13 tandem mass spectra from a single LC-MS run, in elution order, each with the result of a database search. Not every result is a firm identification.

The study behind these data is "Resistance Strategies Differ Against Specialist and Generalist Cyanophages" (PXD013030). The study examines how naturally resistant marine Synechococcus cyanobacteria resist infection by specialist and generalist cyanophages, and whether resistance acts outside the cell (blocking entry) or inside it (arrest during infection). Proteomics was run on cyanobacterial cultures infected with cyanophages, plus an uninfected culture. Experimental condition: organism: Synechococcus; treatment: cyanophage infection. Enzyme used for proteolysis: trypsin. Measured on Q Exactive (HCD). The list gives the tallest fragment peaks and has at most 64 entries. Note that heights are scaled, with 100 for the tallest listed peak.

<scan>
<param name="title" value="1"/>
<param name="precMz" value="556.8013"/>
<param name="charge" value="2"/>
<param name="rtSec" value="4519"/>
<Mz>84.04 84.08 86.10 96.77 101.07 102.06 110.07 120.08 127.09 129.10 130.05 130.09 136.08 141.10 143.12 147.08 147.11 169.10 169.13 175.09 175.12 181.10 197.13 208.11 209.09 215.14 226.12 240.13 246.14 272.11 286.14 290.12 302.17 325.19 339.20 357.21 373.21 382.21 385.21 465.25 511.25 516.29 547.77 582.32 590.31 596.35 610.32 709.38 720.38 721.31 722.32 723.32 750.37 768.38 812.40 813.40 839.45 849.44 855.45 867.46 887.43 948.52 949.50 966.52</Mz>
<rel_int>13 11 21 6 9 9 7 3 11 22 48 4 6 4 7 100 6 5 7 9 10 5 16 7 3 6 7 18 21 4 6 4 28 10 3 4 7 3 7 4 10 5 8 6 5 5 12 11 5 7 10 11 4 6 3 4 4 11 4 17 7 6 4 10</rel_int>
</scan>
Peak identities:
  147.08 y1
  246.14 y2
  855.45 y8
  582.32 b5
  768.38 b7
  867.46 b8
  966.52 b9
  130.05 y1-NH3
  240.13 b2-H2O
  465.25 b4-H2O
  750.37 b7-H2O
  849.44 b8-H2O
  948.52 b9-H2O
  949.50 b9-NH3
  102.06 a1
  226.12 int(PQ)
  286.14 int(VGE)
  325.19 int(PQV)
  382.21 int(PQVG)
  385.21 int(VGEV)
  511.25 int(PQVGE)
  610.32 int(PQVGEV)
  84.04 imm. E-H2O
  84.08 imm. K-NH3
  101.07 imm. Q
Suggested sequence: EKPQVGEVVQ (confident, 98%)
Bond coverage: 5 of 9; Order not fixed by the main ion series: E1-K2, P3-V5, G6-E7

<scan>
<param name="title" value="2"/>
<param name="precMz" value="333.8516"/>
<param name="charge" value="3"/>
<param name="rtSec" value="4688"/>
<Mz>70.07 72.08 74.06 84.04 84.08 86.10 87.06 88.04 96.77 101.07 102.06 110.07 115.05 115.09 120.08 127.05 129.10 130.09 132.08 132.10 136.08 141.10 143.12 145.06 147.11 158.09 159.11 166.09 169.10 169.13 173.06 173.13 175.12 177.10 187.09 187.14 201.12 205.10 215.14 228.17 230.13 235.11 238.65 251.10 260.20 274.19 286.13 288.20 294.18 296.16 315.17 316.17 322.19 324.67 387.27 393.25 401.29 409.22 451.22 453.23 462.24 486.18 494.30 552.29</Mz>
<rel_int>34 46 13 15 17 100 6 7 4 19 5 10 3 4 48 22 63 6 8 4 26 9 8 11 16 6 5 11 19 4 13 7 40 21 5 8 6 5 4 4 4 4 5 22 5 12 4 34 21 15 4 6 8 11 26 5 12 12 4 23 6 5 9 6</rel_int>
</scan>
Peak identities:
  175.12 y1
  288.20 y2
  401.29 y3
  486.18 b4
  158.09 y1-NH3
  86.10 imm. L/I
  87.06 imm. N
  110.07 imm. H
Suggested sequence: SM(+15.99)HNLLLR (possible, 50%); alternatively SMH(+15.99)NLLLR (unlikely, 5%)

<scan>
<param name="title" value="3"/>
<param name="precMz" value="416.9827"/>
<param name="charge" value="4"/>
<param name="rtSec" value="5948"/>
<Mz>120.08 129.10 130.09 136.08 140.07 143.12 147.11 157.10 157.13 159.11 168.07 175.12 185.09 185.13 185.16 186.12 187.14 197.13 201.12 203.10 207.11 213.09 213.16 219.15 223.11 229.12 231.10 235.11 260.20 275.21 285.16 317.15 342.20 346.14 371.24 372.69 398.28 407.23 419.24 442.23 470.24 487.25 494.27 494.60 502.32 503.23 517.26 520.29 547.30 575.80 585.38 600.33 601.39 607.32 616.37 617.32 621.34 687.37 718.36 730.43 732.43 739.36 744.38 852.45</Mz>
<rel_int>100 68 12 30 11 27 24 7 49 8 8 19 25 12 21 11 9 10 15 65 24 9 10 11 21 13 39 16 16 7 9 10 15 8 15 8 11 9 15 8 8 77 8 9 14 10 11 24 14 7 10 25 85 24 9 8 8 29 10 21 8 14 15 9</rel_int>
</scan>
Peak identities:
  175.12 y1
  520.29 y4
  607.32 y5
  744.38 y6
  372.69 y6 2+
  494.27 y13 3+
  185.13 b2
  575.80 y10-H2O 2+
  157.13 a2
  442.23 int(PSKE)
  120.08 imm. F
  494.60 y13 3+ isotope
Suggested sequence: ALPSKEPVVHSFTPR (possible, 55%)

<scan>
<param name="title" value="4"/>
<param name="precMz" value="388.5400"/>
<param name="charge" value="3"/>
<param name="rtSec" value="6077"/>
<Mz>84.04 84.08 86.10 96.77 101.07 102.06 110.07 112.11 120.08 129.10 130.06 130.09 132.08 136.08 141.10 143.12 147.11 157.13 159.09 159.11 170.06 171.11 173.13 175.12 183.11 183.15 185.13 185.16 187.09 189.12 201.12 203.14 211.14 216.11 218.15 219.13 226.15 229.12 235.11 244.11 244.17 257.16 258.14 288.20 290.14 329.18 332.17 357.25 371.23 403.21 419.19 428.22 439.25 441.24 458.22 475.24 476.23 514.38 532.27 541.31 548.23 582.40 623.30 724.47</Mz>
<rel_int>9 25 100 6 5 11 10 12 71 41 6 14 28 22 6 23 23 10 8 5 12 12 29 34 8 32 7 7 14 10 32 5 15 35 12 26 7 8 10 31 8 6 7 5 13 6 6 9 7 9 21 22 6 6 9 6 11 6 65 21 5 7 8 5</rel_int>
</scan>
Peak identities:
  147.11 y1
  218.15 y2
  476.23 y4
  623.30 y5
  428.22 b3
  541.31 b4
  130.09 y1-NH3
  201.12 y2-NH3
  329.18 y3-H2O
  458.22 y4-H2O
  129.10 a1
  84.04 imm. E-H2O
  84.08 imm. K-NH3
  86.10 imm. L/I
  102.06 imm. E
  120.08 imm. F
Suggested sequence: (+57.02)-VRDLFEEAK (likely, 65%); alternatively VRD(+57.02)LFEEAK (unlikely, 5%)

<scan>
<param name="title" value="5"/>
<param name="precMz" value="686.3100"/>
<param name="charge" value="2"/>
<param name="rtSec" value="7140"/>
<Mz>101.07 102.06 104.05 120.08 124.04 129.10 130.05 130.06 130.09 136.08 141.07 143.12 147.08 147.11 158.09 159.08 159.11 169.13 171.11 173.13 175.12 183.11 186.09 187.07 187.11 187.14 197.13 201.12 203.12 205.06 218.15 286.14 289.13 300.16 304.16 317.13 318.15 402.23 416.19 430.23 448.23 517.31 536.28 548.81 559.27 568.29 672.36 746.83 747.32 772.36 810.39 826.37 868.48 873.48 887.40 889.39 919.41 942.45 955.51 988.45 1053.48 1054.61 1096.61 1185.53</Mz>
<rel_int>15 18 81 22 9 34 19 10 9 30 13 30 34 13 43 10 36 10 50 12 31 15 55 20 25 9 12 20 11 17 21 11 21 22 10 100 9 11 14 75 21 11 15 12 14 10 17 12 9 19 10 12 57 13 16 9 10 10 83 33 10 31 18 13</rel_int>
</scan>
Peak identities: none made
Suggested sequence: unassigned

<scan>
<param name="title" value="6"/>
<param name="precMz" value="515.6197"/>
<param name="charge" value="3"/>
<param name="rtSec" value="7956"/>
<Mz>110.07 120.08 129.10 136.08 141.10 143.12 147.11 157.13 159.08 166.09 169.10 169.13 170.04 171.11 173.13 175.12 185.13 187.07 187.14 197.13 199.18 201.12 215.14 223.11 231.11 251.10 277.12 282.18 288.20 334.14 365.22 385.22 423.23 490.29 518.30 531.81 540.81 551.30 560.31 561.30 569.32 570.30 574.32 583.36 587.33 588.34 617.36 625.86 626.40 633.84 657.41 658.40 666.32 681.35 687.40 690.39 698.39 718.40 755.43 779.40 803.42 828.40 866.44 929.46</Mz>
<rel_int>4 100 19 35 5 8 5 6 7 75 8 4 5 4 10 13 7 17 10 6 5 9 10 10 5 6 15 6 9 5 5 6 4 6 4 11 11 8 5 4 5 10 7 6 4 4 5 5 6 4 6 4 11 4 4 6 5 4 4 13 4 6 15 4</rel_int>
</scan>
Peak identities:
  166.09 y1
  385.22 b4
  570.30 b6
  698.39 b7
  490.29 b10 2+
  540.81 b11 2+
  625.86 b13 2+
  690.39 b14 2+
  277.12 y2-H2O
  334.14 y3-H2O
  169.10 b2-NH3
  531.81 b11-H2O 2+
  588.34 b12-H2O 2+
  617.36 b13-NH3 2+
  143.12 int(IG-CO)
  157.13 int(AL-CO)
  159.08 int(GE-CO)
  171.11 int(IG)
  185.13 int(AL)
  187.07 int(GE)
  187.14 int(LT-CO)
  197.13 int(LT-H2O)
  215.14 int(LT)
  282.18 int(PAL)
  120.08 imm. F
Suggested sequence: KGQAGQKPALTIGEF (confident, 99%)
Bond coverage: 7 of 14; Order not fixed by the main ion series: K1-A4, G5-Q6, P8-L10, I12-G13

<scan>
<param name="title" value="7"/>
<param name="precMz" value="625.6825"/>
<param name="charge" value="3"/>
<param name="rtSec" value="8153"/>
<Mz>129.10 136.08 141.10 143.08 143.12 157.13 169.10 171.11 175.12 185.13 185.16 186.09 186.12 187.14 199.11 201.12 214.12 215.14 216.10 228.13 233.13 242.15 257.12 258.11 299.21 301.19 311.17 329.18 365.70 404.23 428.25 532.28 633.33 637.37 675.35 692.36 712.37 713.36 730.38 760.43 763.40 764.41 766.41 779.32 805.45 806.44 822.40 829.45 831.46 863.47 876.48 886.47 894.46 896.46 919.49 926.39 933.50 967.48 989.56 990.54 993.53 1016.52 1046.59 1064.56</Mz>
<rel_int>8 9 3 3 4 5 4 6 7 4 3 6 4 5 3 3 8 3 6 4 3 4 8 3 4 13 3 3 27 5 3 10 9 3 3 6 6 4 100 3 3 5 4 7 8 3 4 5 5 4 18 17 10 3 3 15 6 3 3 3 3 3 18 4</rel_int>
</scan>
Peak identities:
  175.12 y1
  404.23 y4
  532.28 y5
  633.33 y6
  730.38 y7
  365.70 y7 2+
  829.45 y8
  886.47 y9
  171.11 b2
  299.21 b3
  428.25 b4
  692.36 b6
  805.45 b7
  876.48 b8
  989.56 b9
  1046.59 b10
  712.37 y7-H2O
  713.36 y7-NH3
  141.10 b3-H2O 2+
  806.44 b16-H2O 2+
  143.12 a2
  143.08 int(AA)
  157.13 int(IA-CO)
  185.13 int(IA)
  199.11 int(PT)
  216.10 int(QS)
  242.15 int(ALG)
  136.08 imm. Y
Suggested sequence: GLKETYIALGVPTQSAAR (confident, 99%)
Bond coverage: 13 of 17; Order not fixed by the main ion series: G1-L2, T5-Y6, S15-A17

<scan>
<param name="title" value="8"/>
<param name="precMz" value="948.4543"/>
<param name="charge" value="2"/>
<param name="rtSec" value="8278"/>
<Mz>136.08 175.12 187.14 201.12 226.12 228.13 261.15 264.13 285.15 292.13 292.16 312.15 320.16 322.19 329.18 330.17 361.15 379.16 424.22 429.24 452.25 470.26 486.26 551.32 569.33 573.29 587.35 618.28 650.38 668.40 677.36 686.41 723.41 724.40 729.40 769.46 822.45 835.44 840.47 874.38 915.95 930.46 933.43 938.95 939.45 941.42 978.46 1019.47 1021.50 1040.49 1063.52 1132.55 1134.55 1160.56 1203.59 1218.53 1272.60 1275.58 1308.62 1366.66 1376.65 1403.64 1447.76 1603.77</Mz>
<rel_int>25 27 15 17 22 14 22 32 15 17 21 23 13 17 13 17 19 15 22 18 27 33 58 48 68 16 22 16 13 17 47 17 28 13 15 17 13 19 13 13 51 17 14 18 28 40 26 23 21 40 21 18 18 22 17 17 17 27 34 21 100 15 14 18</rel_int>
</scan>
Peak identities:
  261.15 y2
  424.22 y3
  677.36 y6
  835.44 y8
  1021.50 y9
  1272.60 y12
  329.18 b3
  874.38 b8
  1218.53 b11
  312.15 b3-NH3
  187.14 a2
  915.95 prec-CH4SO 2+
  938.95 prec-H2O 2+
  939.45 prec-NH3 2+
  136.08 imm. Y
Suggested sequence: TLNM(+15.99)FGGHWGTPGVYNK via the M+1 peak (likely, 65%)

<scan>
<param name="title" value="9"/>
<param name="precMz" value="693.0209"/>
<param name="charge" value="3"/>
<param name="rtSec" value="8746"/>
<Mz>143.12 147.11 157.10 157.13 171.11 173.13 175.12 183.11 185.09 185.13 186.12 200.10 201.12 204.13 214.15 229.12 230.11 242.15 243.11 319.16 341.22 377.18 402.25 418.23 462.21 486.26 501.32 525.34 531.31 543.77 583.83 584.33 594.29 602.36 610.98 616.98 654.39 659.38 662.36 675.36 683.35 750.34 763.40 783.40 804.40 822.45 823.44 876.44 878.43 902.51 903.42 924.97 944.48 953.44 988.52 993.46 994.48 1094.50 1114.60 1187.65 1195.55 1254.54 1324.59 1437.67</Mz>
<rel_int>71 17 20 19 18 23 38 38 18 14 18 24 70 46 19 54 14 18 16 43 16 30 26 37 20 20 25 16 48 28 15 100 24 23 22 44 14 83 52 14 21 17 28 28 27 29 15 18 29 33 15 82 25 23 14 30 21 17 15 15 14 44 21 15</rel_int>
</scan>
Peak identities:
  147.11 y1
  204.13 y2
  319.16 y3
  418.23 y4
  531.31 y5
  662.36 y6
  763.40 y7
  878.43 y8
  993.46 y9
  1094.50 y10
  1195.55 y11
  1324.59 y12
  1437.67 y13
  876.44 y16 2+
  924.97 y17 2+
  616.98 y17 3+
  229.12 b2
  186.12 y2-H2O
  201.12 a2
  525.34 int(PSVKI)
Suggested sequence: LDPSVKIETTDDTMLVN(+0.98)GK (confident, 99%)
Bond coverage: 15 of 18; Order not fixed by the main ion series: L1-D2, S4-K6

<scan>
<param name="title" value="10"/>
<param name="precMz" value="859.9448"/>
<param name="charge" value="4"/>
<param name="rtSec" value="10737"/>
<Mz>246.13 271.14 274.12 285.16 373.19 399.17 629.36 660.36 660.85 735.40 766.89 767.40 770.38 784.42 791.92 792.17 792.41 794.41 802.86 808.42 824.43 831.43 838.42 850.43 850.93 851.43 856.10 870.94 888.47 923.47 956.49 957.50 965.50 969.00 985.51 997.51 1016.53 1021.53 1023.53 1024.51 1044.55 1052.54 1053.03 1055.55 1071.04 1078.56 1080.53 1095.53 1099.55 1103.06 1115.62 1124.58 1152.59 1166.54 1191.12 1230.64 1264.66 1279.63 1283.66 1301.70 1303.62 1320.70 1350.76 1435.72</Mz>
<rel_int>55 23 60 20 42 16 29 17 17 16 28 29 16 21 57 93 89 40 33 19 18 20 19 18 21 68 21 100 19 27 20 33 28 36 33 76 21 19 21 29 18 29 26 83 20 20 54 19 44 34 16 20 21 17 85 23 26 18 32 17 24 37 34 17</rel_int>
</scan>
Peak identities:
  660.36 y6
  888.47 y8
  1016.53 y9
  629.36 y11 2+
  735.40 y13 2+
  1021.53 y18 2+
  1191.12 y21 2+
  794.41 y21 3+
  1283.66 y23 2+
  856.10 y23 3+
  956.49 y26 3+
  985.51 y27 3+
  1055.55 y29 3+
  791.92 y29 4+
  271.14 b3
  1080.53 b21-H2O 2+
  1435.72 b27-H2O 2+
  792.17 y29 4+ isotope
  792.41 y29 4+ 2nd isotope
Suggested sequence: GNVPLSTSLGQPELEGEEKPDLKQEVLDVASR via the M+2 peak (possible, 50%); alternatively GN(+0.98)VPLSTSLGQPELEGEEKPDLKQEVLDVASR via the M+1 peak (unlikely, 25%); alternatively GNVPLSTSLGQ(+0.98)PELEGEEKPDLKQEVLDVASR via the M+1 peak (unlikely, 15%)

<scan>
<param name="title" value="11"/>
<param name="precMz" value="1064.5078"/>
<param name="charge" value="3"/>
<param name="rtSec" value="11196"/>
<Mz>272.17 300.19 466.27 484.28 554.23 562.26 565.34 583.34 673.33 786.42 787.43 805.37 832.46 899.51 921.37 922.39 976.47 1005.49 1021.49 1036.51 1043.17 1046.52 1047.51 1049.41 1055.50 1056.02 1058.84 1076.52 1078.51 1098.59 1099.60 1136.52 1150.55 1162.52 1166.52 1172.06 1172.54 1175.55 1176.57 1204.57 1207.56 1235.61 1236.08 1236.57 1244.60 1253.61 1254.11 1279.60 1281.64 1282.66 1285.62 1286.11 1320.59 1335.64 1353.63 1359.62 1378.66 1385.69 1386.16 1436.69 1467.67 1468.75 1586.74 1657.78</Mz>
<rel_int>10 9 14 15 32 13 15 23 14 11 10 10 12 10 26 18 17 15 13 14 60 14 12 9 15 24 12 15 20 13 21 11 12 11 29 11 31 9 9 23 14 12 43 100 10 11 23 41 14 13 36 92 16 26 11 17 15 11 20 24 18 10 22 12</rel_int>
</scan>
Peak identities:
  787.43 y7
  1150.55 y10
  1078.51 y20 2+
  300.19 b3
  899.51 b10
  1036.51 b11
  1281.64 b14
  1021.49 b21 2+
  484.28 b5-H2O
  583.34 b6-H2O
  1176.57 b13-H2O
  1436.69 b29-NH3 2+
  1043.17 prec-CH4SO 3+
  1058.84 prec-NH3 3+
Suggested sequence: SVITTVVGAADSASRFPSASDM(+15.99)ESVQGSIQR + a sodium ion in place of a proton (+21.982 Da) (site open) (unlikely, 30%)

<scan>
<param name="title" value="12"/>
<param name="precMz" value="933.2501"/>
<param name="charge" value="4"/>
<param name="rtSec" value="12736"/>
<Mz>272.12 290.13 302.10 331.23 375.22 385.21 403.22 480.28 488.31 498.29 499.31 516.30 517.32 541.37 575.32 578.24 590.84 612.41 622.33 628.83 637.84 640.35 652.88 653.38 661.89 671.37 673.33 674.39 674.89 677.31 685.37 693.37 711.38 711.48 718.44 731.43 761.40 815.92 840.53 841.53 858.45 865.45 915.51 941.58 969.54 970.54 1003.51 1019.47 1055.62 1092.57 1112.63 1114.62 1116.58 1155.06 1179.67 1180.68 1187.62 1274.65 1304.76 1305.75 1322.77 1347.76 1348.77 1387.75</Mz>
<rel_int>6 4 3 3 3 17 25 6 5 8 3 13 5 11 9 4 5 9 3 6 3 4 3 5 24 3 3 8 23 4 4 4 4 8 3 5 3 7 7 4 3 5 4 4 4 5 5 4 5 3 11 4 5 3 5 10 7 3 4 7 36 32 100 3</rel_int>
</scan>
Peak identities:
  331.23 y3
  541.37 y5
  612.41 y6
  711.48 y7
  941.58 y9
  1055.62 y10
  1112.63 y11
  1322.77 y13
  661.89 y13 2+
  718.44 y14 2+
  1003.51 b9
  1116.58 b10
  1187.62 b11
  1274.65 b12
  637.84 b12 2+
  1387.75 b13
  815.92 b16 2+
  865.45 b17 2+
  1304.76 y13-H2O
  1305.75 y13-NH3
  652.88 y13-H2O 2+
  653.38 y13-NH3 2+
  628.83 b12-H2O 2+
  685.37 b13-H2O 2+
  302.10 int(GED)
  385.21 int(GEVV)
Suggested sequence: TSNTITKEQLASLGGEVVGEDYLPLGNTEVAPIIAK via the M+2 peak (probable, 90%)
Bond coverage: 16 of 35; Order not fixed by the main ion series: T1-Q9, G14-E16, V18-Y22, P24-L25, T28-E29, P32-I33, I34-K36

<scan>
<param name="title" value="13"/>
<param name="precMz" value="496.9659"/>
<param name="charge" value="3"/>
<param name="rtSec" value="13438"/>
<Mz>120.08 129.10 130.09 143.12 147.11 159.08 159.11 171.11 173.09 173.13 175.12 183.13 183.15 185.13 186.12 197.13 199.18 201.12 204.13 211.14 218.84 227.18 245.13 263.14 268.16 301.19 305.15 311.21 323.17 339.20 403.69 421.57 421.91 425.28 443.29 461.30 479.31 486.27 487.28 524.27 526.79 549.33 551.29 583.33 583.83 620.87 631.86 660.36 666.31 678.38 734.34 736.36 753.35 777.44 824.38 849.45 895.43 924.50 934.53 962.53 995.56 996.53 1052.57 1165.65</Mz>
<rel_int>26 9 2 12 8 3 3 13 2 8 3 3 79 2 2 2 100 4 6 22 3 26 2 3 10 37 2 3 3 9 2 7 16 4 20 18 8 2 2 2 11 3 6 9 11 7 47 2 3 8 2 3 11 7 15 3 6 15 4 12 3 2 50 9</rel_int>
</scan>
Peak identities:
  147.11 y1
  204.13 y2
  301.19 y3
  678.38 y6
  777.44 y7
  995.56 y9
  1052.57 y10
  526.79 y10 2+
  1165.65 y11
  583.33 y11 2+
  631.86 y12 2+
  421.57 y12 3+
  227.18 b2
  962.53 b9
  129.10 y1-H2O
  130.09 y1-NH3
  186.12 y2-H2O
  199.18 a2
  934.53 a9
  143.12 int(IG-CO)
  171.11 int(IG)
  183.15 int(IP-CO)
  211.14 int(IP)
  268.16 int(PIG)
  339.20 int(PIGA)
  486.27 int(PIGAF)
  120.08 imm. F
  583.83 y11 2+ isotope
Suggested sequence: IIPIGAFVEILPGK plus a sodium ion in place of a proton (+21.982 Da), site not determined (probable, 90%)